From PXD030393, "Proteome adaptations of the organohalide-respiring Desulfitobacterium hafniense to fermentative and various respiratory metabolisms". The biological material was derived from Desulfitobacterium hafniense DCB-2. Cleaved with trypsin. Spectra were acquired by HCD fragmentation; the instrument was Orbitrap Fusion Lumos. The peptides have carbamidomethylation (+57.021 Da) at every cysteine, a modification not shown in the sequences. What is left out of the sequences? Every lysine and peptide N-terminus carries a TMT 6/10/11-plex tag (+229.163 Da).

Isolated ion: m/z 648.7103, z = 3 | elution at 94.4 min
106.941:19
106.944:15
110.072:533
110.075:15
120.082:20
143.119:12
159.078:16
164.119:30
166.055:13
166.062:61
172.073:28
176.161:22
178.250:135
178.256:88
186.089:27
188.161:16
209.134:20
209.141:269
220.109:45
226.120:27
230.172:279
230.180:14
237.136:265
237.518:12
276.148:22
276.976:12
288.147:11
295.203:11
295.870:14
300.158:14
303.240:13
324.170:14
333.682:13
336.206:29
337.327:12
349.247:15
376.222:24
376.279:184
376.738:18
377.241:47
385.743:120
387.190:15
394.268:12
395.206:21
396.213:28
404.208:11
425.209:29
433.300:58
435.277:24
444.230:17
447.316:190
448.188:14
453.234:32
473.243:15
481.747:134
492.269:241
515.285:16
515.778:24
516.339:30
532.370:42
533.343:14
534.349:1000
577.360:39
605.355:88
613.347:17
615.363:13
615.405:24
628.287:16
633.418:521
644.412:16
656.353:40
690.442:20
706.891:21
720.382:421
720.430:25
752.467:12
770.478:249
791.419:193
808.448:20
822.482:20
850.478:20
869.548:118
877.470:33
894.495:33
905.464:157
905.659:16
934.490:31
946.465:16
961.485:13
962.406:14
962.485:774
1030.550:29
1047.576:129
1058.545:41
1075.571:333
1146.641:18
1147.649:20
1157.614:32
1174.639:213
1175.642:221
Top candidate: FDIDANGIVHVSAK, probability 0.99
Calculated mass: 1943.0882 Da
Precursor mass error: +10.7 ppm
Share of listed intensity explained: 83%
Bond coverage: 13 of 13
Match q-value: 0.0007
From protein: Chaperone protein DnaK (dnaK, B8FUN4)
Residues: 447-460
Neutral mass: 1943.109 Da
Fragment matches: 376.279 [y1+], 447.316 [y2+], 534.349 [y3+], 633.418 [y4+], 770.478 [y5+], 385.743 [y5++], 869.548 [y6+], 435.277 [y6++], 377.241 [b1+], 492.269 [b2+], 605.355 [b3+], 720.382 [b4+], 791.419 [b5+], 905.464 [b6+], 962.485 [b7+], 1075.571 [b8+], 1174.639 [b9+], 656.353 [b10++], 516.339 [y3-H2O+], 615.405 [y4-H2O+], 752.467 [y5-H2O+], 376.738 [y5-H2O++], 1058.545 [b8-NH3+], 1157.614 [b9-NH3+], 349.247 [a1+], 877.470 [a6+], 934.490 [a7+], 1047.576 [a8+], 1146.641 [a9+], 159.078 [internal SA], 172.073 [internal NG], 186.089 [internal AN], 209.141 [internal VH-CO], 237.136 [internal VH], 300.158 [internal IDA], 324.170 [internal HVS], 336.206 [internal VHV], 395.206 [internal HVSA], 110.072 [imm H], 120.082 [imm F], 230.172 [tag ion], 1147.649 [a9+ 13C], 1175.642 [b9+ 13C]